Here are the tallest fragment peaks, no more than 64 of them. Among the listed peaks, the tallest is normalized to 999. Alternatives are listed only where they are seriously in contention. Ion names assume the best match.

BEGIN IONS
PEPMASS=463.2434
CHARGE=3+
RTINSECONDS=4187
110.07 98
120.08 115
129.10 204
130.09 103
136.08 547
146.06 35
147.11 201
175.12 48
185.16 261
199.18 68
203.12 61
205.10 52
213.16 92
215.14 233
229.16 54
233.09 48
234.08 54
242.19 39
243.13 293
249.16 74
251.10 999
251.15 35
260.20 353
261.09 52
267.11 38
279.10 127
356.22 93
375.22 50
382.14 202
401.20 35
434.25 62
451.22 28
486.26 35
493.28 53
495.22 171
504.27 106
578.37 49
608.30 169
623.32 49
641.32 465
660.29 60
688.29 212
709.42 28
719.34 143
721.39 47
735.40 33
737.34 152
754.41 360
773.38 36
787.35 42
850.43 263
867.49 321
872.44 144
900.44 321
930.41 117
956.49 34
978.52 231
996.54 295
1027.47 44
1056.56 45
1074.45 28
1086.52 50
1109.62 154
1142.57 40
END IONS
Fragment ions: 147.11 -> y_1, 260.20 -> y_2, 375.22 -> y_3, 504.27 -> y_4, 641.32 -> y_5, 754.41 -> y_6, 867.49 -> y_7, 434.25 -> y_7²⁺, 996.54 -> y_8, 1109.62 -> y_9, 279.10 -> b_2, 129.10 -> y_1-H2O, 130.09 -> y_1-NH3, 242.19 -> y_2-H2O, 486.26 -> y_4-H2O, 623.32 -> y_5-H2O, 978.52 -> y_8-H2O, 261.09 -> b_2-H2O, 251.10 -> a_2, 215.14 -> internal LE-CO, 243.13 -> internal LE, 251.15 -> internal LH, 267.11 -> internal HE, 356.22 -> internal LEL, 382.14 -> internal HED, 493.28 -> internal ELLH, 495.22 -> internal LHED, 110.07 -> imm. H, 136.08 -> imm. Y
Best hit: N[Deamidated]YLELLHEDLK [0.95]
Modified residues: deamidation on N1 | Formula: C63H98N14O21 | Theoretical neutral mass: 1386.7031 Da | Mass error: +3.8 ppm | Matched intensity: 66% | Bonds covered: 9 of 10

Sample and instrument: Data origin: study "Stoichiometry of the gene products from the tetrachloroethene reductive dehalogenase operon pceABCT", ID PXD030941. Proteins were digested with trypsin. The mass spectrometer was Orbitrap Exploris 480.